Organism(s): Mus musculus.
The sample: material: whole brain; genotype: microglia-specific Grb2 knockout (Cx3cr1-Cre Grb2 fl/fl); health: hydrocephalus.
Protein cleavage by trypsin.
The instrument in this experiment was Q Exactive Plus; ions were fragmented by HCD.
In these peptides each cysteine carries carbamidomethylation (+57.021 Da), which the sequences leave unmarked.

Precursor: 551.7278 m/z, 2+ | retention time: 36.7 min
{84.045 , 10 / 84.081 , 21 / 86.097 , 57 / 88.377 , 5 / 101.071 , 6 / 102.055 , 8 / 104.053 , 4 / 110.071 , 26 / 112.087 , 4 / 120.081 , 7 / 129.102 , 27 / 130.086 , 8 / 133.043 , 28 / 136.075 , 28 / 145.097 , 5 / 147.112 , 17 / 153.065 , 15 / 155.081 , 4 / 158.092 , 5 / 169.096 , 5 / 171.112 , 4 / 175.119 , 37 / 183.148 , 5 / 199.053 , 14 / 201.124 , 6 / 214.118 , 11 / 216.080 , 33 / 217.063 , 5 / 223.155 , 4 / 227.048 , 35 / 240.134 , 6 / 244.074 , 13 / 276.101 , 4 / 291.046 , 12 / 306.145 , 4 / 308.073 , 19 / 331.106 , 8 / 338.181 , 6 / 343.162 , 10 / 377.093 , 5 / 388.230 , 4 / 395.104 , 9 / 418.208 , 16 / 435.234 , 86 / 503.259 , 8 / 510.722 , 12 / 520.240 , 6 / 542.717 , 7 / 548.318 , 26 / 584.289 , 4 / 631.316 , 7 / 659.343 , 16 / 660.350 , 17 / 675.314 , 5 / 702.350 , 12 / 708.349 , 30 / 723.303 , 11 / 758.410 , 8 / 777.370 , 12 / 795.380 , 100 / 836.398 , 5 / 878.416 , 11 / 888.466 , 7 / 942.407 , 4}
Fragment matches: 86.097 Imm-L/I, 104.053 Imm-M, 112.087 Imm-R-NH3, 133.043 a(1), 136.075 Imm-Y, 158.092 y(1)-NH3, 175.119 y(1), 244.074 b(2)-CH4SO, 308.073 b(2), 331.106 b(3)-CH4SO, 338.181 y(2), 377.093 b(3)-H2O, 395.104 b(3), 418.208 y(3)-NH3, 435.234 y(3), 542.717 parent-H2O²⁺, 548.318 y(4), 708.349 y(5), 777.370 y(6)-H2O, 795.380 y(6), 878.416 y(7)-CH4SO, 942.407 y(7)
Proposed peptides:
1. CM(+15.99)SCLPYR [near certain]
Monoisotopic mass: 1101.4406 Da; Error: +0.4 ppm; Intensity explained: 54%; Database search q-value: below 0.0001; Organism: Mus musculus; Residues the ladder does not order: none